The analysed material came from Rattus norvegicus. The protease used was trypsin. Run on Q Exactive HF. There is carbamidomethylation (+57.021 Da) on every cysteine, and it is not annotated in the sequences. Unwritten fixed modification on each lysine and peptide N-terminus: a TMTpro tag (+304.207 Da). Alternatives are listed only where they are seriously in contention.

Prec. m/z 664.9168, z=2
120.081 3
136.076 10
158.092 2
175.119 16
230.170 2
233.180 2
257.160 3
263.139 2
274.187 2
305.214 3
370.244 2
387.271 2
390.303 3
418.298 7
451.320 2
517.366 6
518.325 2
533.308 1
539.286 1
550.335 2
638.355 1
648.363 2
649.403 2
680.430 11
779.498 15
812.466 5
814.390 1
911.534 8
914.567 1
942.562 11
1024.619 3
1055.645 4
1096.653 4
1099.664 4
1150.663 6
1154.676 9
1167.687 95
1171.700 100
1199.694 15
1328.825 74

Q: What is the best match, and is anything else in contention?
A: LVYVYLVR
Confidence in the match: confident, 99%

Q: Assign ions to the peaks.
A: Y immonium at 136.076 | y1-NH3 at 158.092 | y1 at 175.119 | y2-NH3 at 257.160 | y2 at 274.187 | intact tag at 305.214 | y3-NH3 at 370.244 | y3 at 387.271 | a1 at 390.303 | b1 at 418.298 | b2 at 517.366 | y4-NH3 at 533.308 | internal YVYL at 539.286 | y4 at 550.335 | y5 at 649.403 | b3 at 680.430 | b4 at 779.498 | y6 at 812.466 | y7 at 911.534 | a5 at 914.567 | b5 at 942.562 | b6 at 1055.645 | p at 1328.825